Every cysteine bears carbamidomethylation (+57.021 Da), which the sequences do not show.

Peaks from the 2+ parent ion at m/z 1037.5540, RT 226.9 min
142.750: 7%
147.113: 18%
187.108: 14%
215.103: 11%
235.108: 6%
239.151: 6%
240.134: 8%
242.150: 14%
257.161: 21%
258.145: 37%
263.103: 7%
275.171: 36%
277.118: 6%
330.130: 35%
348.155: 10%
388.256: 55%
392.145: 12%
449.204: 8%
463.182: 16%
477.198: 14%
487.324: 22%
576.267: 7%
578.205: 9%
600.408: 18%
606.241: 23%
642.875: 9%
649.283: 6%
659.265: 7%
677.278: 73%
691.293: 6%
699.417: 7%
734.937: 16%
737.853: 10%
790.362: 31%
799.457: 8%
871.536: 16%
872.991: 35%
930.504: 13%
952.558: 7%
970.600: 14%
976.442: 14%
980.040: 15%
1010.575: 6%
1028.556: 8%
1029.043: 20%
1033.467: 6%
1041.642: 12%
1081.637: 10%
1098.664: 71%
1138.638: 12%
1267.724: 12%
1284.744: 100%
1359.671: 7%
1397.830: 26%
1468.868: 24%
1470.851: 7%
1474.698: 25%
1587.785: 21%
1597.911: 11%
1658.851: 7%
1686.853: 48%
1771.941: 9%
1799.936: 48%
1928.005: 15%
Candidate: DVDFEAIWGAVRDIVLQK
Confidence in the match: 99%
Modified residues: none
Precursor mass error: +1.9 ppm
Explained intensity: 94%
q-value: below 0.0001
Species: Mus musculus
Neutral mass: 2073.093 Da
Residues the ladder does not order: none
Labelled peaks:
- 1284.744: y11
- 677.278: b6
- 1098.664: y10
- 388.256: y3
- 1799.936: b16
- 1686.853: b15
- 258.145: y2-NH3
- 275.171: y2
- 330.130: b3
- 872.991: y15++
- 790.362: b7
- 1397.830: y12
- 1474.698: b13
- 1468.868: y13
- 606.241: b5
- 487.324: y4
- 257.161: y2-H2O
- 1587.785: b14
- 1029.043: precursor-NH3++
- 600.408: y5
- 147.113: y1
- 871.536: y7
- 463.182: internal DFEA
- 734.937: y13++
- 980.040: y17++
- 1928.005: b17
- 970.600: y8
- 976.442: b8
- 477.198: b4
- 187.108: a2
- 242.150: internal LQ
- 930.504: y16++
- 1041.642: y9
- 1267.724: y11-NH3
- 392.145: internal DFE
- 215.103: b2
- 1597.911: y14
- 737.853: b13++
- 348.155: internal FEA
- 1081.637: y10-NH3
- 642.875: y11++
- 1771.941: a16
- 799.457: y14++
- 1028.556: precursor-H2O++
- 449.204: a4
- 1658.851: a15
- 699.417: y12++
- 263.103: internal DF
- 659.265: b6-H2O
- 1359.671: b12
- 1033.467: b9
- 649.283: a6
- 235.108: internal DF-CO
- 277.118: internal FE

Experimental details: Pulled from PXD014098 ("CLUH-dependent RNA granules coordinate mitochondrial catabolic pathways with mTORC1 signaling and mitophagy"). The sample under study is from Mus musculus. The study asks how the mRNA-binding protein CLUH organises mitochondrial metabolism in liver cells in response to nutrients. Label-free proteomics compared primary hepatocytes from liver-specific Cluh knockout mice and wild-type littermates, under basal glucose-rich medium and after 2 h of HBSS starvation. Digestion was done with trypsin. How were the spectra acquired? On Q Exactive, using HCD.